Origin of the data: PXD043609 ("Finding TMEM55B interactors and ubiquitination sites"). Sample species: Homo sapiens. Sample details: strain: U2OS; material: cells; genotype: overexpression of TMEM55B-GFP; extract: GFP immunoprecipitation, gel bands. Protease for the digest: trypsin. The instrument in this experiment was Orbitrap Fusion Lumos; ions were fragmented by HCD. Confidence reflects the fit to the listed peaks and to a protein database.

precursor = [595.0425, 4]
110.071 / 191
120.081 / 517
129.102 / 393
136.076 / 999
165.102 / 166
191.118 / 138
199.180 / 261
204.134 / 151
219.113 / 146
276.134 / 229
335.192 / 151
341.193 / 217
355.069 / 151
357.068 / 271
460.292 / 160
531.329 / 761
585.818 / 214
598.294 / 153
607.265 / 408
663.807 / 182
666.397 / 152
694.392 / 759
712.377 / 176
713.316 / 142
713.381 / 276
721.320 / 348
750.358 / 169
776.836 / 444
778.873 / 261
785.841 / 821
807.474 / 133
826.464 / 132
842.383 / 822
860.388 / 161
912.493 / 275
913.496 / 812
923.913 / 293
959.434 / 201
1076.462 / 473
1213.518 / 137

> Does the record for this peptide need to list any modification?
No.

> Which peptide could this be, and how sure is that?
KLAFAYLEDLHSEFDEQHGK
Confidence: 0.99

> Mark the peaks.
[(110.071, "imm(H)"), (120.081, "imm(F)"), (129.102, "y1-H2O"), (136.076, "imm(Y)"), (191.118, "internal AF-CO"), (204.134, "y2"), (219.113, "internal AF"), (341.193, "y3"), (460.292, "b4"), (531.329, "b5"), (598.294, "y5"), (607.265, "y10 2+"), (663.807, "y11 2+"), (666.397, "a6"), (694.392, "b6"), (713.316, "y6"), (721.320, "y12 2+"), (750.358, "y19 3+"), (776.836, "y13-H2O 2+"), (785.841, "y13 2+"), (807.474, "b7"), (842.383, "y14 2+"), (860.388, "y7"), (923.913, "y15 2+"), (959.434, "y16 2+"), (1076.462, "y9"), (1213.518, "y10")]

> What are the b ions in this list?
b4, b5, b6 and b7.

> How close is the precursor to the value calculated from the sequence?
That is an error of +1.0 ppm, since the calculated m/z is 595.0419.